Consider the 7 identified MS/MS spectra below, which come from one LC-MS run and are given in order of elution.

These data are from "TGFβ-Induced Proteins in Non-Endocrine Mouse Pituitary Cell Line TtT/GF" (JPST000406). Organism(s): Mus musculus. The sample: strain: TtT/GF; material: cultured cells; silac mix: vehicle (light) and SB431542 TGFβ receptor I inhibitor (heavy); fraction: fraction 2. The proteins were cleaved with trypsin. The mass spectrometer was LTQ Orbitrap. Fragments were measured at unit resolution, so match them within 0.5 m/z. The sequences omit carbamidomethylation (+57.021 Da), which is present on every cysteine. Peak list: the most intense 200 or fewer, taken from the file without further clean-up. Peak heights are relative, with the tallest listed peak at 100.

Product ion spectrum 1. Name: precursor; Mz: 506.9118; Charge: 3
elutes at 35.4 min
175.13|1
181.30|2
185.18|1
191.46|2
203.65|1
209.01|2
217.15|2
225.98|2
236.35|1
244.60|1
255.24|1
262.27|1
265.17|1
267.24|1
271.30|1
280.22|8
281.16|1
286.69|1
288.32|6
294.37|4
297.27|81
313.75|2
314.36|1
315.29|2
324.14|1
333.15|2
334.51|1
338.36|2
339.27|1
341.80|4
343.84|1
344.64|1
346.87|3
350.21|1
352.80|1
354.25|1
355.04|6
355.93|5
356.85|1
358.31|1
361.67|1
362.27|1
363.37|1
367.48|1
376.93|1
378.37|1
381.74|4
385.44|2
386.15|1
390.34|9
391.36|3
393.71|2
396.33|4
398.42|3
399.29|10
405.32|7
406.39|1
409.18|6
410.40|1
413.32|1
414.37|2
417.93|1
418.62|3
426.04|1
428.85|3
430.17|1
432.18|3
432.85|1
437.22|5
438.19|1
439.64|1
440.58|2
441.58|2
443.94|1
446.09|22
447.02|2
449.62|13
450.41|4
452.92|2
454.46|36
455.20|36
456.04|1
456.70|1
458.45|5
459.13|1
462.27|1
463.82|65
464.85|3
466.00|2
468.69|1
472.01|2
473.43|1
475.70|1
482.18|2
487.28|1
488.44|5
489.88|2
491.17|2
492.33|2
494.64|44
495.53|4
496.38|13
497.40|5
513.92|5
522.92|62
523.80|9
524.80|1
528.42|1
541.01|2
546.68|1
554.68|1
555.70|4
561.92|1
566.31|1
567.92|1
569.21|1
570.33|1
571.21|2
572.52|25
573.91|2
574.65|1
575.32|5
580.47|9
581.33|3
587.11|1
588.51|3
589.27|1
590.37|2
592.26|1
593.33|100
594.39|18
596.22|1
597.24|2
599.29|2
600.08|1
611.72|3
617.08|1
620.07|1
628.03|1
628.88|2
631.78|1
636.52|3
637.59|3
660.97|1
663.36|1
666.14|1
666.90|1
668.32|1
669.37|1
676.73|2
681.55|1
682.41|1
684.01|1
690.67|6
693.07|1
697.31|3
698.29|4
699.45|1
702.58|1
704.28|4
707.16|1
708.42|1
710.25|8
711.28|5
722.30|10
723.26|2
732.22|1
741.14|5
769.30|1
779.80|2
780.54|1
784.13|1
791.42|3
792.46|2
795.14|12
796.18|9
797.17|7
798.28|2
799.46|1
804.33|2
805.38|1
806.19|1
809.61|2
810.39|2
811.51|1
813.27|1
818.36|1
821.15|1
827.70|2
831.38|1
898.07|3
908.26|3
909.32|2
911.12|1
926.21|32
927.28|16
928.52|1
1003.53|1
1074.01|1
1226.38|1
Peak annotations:
  593.33 y5
  297.27 y5^2+
  463.82 b8^2+
  926.21 b8
  594.39 y5 M+1
  927.28 b8 M+1
  496.38 y4
  722.30 y6
  399.29 b7^2+
  390.34 b7-H2O^2+
  710.25 b6
  280.22 y2
  405.32 y7^2+
  409.18 y3
  497.40 y4 M+1
  555.70 b10^2+
  597.24 b5
  217.15 b2
  723.26 y6 M+1
Putative IDs:
1. DTHDQLSEPSEVR[+6.0201] (prob. 98%)
Order taken from the database: D1-T2, H3-Q5, V12-R13

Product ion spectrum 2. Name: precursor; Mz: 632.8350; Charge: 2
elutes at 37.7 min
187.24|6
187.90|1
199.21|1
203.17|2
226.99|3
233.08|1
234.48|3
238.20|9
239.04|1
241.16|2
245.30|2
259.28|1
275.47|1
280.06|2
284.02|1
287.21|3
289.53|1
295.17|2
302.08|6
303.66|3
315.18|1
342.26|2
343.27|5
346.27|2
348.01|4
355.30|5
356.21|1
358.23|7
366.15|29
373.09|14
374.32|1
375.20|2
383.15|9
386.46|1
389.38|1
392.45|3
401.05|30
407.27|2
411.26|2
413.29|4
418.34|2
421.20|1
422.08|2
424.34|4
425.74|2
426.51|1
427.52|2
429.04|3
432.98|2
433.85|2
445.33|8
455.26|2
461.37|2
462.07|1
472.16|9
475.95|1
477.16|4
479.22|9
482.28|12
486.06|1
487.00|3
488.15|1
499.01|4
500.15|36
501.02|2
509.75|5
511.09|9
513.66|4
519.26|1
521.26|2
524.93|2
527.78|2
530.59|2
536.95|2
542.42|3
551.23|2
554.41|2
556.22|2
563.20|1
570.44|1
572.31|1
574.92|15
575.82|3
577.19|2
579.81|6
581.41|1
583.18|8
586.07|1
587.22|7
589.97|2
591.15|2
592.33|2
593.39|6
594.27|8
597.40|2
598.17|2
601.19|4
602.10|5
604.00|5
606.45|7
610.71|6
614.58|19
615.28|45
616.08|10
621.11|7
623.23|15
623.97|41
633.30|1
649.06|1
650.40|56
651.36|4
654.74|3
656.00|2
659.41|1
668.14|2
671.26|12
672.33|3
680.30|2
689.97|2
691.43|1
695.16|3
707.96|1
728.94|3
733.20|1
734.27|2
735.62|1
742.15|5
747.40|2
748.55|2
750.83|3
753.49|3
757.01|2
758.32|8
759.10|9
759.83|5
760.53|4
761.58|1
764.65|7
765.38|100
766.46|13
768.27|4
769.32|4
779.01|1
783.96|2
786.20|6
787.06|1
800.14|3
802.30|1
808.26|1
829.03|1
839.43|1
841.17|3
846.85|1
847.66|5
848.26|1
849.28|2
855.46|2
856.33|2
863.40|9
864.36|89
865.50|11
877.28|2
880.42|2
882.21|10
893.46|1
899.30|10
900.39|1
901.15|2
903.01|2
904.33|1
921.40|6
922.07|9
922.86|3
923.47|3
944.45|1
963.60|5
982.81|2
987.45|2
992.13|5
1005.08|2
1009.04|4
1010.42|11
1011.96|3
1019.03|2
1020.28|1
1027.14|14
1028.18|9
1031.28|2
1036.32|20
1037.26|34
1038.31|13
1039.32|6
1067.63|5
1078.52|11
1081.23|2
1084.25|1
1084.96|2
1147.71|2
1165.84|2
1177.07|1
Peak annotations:
  765.38 y7
  864.36 y8
  650.40 y6
  615.28 b6
  623.97 prec-H2O^2+
  500.15 b5
  401.05 b4
  366.15 y3
  373.09 a4
  766.46 y7 M+1
  482.28 b5-H2O or y9^2+
  1010.42 b10-NH3
  865.50 y8 M+1
  1078.52 y10
  882.21 b9-NH3
  899.30 b9
  616.08 b6 M+1
  472.16 a5
  238.20 y2
  479.22 y4
  383.15 b4-H2O or y7^2+
  302.08 b3
  786.20 b8
  593.39 y5
  768.27 b8-H2O
  651.36 y6 M+1
  501.02 b5 M+1
  787.06 b8 M+1
  900.39 b9 M+1
Putative IDs:
1. VSDVVDGNIQGR[+6.0201] (prob. 99%)
Order taken from the database: V1-S2, G11-R12

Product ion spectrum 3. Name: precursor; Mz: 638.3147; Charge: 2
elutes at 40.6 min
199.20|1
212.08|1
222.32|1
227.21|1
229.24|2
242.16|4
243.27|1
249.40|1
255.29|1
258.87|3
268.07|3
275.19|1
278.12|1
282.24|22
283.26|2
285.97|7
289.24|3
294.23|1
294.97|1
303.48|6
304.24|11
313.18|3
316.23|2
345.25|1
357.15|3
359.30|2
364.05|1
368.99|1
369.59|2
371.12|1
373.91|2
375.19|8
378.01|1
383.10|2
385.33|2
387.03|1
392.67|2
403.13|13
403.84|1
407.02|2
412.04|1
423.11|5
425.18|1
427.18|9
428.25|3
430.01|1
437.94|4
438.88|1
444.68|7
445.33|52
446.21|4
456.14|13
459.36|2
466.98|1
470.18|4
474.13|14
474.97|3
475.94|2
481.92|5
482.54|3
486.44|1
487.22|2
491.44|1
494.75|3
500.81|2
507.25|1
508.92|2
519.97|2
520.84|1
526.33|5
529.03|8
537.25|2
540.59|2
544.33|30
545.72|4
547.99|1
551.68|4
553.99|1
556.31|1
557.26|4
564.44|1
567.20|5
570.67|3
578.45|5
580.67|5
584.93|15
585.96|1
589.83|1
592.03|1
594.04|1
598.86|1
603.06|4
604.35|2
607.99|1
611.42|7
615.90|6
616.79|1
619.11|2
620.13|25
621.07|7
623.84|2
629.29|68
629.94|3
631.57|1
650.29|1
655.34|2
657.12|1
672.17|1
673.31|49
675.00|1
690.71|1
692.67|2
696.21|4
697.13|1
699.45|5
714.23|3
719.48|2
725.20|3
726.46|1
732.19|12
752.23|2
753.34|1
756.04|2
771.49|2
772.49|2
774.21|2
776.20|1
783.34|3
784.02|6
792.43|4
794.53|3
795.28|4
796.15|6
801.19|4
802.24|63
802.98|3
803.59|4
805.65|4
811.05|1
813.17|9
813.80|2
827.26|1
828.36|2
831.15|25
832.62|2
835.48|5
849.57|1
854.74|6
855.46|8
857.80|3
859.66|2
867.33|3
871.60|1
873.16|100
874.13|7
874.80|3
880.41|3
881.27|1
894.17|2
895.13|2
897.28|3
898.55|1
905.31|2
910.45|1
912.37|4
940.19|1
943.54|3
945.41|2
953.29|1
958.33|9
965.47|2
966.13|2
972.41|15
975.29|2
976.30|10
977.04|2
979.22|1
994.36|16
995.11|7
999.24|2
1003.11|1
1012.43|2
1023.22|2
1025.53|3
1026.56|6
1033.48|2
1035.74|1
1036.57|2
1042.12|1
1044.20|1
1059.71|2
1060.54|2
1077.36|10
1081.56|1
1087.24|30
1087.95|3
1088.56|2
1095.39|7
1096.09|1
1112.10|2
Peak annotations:
  873.16 y7
  629.29 prec-H2O^2+
  802.24 y6
  445.33 y3
  673.31 y5
  544.33 y4
  1087.24 y9
  831.15 b8
  282.24 y2
  994.36 b9
  972.41 y8
  474.13 b5
  456.14 b5-H2O
  403.13 b4
  732.19 b7
  304.24 b3
  976.30 b9-H2O
  1077.36 b10-H2O
  427.18 y3-H2O
  813.17 b8-H2O
  375.19 a4
  855.46 y7-H2O
  1095.39 b10
  285.97 b3-H2O
  874.13 y7 M+1
  603.06 b6
  474.97 b5 M+1
  714.23 b7-H2O
Putative IDs:
1. STDVAEEVYTR[+6.0201] (prob. 99%)
Order taken from the database: S1-T2

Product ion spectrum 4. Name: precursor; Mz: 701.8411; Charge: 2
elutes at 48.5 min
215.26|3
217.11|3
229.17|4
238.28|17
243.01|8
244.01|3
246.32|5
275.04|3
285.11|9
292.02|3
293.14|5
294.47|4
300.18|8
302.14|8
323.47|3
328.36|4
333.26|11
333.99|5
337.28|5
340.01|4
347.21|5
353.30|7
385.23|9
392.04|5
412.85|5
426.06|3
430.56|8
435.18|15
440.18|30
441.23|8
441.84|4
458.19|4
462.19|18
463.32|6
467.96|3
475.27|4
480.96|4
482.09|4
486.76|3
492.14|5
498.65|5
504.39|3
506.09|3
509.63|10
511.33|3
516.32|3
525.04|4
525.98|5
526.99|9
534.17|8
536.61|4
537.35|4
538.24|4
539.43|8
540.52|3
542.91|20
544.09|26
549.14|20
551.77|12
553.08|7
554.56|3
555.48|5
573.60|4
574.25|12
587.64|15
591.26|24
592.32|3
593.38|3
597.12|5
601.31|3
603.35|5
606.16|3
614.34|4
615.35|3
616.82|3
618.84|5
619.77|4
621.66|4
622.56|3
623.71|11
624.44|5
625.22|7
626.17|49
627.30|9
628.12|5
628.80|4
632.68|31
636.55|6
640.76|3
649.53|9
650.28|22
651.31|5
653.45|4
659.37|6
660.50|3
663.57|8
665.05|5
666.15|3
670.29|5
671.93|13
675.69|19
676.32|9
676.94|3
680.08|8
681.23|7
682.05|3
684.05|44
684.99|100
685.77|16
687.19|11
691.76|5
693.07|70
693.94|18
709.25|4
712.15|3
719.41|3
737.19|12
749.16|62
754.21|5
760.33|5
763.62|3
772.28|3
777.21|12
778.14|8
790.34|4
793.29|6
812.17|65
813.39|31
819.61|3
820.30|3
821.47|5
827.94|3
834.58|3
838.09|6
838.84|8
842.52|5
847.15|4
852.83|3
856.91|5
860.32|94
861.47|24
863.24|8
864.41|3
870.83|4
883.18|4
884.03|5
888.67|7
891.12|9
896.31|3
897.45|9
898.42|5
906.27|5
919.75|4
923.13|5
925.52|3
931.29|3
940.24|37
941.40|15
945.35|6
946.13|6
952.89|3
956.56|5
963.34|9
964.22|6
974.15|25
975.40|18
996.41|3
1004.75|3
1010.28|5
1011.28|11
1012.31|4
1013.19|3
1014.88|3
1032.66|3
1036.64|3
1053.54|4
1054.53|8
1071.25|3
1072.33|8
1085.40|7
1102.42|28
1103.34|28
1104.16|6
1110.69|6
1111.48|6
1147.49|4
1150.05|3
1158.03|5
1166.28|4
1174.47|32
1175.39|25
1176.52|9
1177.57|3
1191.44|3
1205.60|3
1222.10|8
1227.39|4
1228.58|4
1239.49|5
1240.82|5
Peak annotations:
  693.07 prec-H2O^2+
  812.17 y7
  626.17 y6
  940.24 y8
  1174.47 y10
  440.18 y4
  1175.39 y10 M+1
  591.26 b5
  435.18 a4
  587.64 y10^2+
  941.40 y8 M+1
  777.21 b6
  574.25 b5-NH3
  963.34 b8
  627.30 y6 M+1
  441.23 y4 M+1
  964.22 b8 M+1
  945.35 b8-H2O
  592.32 b5 M+1
Putative IDs:
1. VEAYQWSVSDGR[+6.0201] (prob. 99%)
Order taken from the database: V1-E2, A3-Y4, S7-V8, S9-R12

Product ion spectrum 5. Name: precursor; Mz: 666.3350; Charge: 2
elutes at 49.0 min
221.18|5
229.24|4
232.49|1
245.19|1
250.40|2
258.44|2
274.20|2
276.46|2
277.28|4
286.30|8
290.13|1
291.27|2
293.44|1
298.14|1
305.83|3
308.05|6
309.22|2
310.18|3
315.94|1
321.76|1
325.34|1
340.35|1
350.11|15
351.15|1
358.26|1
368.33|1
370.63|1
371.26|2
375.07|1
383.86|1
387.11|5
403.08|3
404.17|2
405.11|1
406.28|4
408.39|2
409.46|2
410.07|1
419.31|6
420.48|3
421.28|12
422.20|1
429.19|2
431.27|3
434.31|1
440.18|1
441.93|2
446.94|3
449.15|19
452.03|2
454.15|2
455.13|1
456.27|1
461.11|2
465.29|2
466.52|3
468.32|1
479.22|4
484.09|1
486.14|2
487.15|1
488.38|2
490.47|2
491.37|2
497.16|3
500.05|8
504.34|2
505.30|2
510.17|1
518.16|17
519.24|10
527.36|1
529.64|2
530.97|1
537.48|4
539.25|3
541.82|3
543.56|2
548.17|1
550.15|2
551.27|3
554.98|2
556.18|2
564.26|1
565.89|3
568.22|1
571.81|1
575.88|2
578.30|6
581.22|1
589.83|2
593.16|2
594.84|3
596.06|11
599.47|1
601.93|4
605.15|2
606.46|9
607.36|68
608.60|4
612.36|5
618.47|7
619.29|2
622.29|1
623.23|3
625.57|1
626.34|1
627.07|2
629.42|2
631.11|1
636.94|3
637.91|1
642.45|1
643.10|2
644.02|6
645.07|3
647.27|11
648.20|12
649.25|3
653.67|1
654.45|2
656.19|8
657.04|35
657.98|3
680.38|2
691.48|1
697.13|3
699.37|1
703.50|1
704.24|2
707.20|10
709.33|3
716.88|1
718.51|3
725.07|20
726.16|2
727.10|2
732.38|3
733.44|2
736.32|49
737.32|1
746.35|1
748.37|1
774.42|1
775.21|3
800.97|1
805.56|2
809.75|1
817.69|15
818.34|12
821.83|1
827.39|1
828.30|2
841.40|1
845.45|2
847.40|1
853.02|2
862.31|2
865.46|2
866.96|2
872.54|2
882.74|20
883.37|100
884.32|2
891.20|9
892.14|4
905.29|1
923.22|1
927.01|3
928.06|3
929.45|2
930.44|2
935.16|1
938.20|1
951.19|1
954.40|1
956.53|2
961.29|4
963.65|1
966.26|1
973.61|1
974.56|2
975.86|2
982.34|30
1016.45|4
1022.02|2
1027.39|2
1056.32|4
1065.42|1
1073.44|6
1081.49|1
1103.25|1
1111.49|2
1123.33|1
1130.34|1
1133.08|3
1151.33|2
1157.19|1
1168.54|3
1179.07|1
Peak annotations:
  883.37 y7
  607.36 y5
  736.32 y6
  657.04 prec-H2O^2+
  982.34 y8
  725.07 b6
  449.15 b4
  350.11 b3
  421.28 a4
  596.06 b5
  707.20 b6-H2O
  578.30 b5-H2O
  1168.54 y10
  431.27 b4-H2O
  310.18 y2
  865.46 y7-H2O
  884.32 y7 M+1
  726.16 b6 M+1
  351.15 b3 M+1
  737.32 y6 M+1
Putative IDs:
1. YGEVFEPTVER[+6.0201] (prob. 99%)
Order taken from the database: G2-E3, P7-V9, E10-R11

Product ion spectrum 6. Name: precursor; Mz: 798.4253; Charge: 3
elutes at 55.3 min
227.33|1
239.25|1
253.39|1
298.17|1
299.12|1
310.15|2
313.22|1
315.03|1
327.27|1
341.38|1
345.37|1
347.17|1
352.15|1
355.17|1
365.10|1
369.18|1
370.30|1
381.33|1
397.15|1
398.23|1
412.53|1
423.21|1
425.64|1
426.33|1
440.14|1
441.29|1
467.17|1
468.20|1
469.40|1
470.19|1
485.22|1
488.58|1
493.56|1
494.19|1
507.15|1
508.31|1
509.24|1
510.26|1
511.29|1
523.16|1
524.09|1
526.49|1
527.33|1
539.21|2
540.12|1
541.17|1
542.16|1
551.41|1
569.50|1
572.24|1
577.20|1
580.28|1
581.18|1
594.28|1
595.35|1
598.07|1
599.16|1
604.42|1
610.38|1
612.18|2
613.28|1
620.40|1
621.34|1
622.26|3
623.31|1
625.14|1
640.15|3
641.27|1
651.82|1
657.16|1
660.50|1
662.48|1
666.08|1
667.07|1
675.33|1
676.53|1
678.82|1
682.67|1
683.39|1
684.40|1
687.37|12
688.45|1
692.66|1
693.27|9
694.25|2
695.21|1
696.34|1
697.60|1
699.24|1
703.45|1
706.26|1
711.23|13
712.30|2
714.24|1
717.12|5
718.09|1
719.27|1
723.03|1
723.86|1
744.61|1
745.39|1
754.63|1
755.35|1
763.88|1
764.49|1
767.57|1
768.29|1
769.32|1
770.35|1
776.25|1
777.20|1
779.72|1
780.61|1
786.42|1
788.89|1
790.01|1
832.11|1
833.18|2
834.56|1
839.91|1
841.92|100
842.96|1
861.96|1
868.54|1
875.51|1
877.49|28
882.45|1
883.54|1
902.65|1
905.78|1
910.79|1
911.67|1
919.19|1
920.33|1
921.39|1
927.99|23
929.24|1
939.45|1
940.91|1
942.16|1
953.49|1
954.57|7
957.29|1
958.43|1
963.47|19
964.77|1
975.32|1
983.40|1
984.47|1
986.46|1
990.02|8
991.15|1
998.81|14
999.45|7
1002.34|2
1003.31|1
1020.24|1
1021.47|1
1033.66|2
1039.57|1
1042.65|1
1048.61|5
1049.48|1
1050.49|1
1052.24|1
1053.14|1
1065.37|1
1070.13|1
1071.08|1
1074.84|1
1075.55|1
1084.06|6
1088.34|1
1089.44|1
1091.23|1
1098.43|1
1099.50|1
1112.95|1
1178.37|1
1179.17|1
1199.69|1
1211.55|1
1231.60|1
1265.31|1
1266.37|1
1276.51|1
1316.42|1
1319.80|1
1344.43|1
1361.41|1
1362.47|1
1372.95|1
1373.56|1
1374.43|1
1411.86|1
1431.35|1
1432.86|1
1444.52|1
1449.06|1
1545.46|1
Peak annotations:
  841.92 y14^2+
  877.49 y15^2+
  927.99 y16^2+
  963.47 y17^2+
  998.81 y18^2+
  711.23 b8
  687.37 y11^2+
  693.27 b8-H2O
  990.02 y18-H2O^2+
  954.57 y17-H2O^2+
  1084.06 y20^2+
  1048.61 y19^2+
  622.26 b7-H2O
  640.15 b7
  539.21 b6
  712.30 b8 M+1
  694.25 b8-H2O M+1
  623.31 b7-H2O M+1
  641.27 b7 M+1
  540.12 b6 M+1
Putative IDs:
1. LLAVAATAPPDAPNR[+6.0201]EEVFDER[+6.0201] (prob. 90%)
Order taken from the database: P9-D11, A12-R22

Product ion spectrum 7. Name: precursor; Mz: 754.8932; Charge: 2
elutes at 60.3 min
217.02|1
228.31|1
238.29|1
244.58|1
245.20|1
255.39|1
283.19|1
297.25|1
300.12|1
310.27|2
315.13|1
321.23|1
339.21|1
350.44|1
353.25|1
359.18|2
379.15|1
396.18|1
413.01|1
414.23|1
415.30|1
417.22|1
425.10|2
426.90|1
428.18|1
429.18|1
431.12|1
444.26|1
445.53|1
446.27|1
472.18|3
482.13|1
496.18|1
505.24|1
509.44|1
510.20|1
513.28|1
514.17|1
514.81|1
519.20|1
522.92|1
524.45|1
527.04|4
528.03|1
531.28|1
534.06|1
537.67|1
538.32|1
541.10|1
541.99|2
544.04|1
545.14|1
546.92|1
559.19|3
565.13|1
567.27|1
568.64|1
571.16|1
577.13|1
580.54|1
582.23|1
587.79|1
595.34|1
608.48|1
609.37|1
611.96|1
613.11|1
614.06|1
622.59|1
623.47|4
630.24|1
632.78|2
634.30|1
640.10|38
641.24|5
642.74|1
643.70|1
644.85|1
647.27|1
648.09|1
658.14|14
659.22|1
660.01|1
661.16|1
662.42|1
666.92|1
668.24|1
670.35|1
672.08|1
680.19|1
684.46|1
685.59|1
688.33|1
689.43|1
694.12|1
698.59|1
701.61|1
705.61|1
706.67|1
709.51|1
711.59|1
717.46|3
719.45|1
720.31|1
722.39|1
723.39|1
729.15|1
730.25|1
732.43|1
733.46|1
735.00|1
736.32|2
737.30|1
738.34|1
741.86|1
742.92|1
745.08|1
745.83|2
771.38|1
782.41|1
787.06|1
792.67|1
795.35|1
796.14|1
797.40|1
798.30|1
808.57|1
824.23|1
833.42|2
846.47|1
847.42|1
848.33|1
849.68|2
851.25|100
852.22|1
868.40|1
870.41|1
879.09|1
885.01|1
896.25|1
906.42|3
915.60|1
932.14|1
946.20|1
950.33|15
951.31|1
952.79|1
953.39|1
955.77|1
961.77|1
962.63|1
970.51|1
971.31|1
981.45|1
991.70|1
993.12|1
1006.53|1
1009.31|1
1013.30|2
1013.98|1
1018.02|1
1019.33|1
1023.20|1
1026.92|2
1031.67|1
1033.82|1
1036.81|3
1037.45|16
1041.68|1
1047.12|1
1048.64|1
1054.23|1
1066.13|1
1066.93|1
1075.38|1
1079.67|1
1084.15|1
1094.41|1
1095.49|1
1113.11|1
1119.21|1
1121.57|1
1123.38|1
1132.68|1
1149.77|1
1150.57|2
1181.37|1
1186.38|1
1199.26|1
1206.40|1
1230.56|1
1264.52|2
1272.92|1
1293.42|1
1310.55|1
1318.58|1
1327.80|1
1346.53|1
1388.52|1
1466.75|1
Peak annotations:
  851.25 y7
  640.10 b6-H2O
  1037.45 y9
  950.33 y8
  658.14 b6
  559.19 b5
  472.18 b4
  310.27 y2
  359.18 b3
  833.42 y7-H2O
  1264.52 y11
  425.10 y3
  659.22 b6 M+1
  852.22 y7 M+1
  951.31 y8 M+1
Putative IDs:
1. MINLSVPDTIDER[+6.0201] (prob. 99%)
Order taken from the database: M1-I2, P7-I10, E12-R13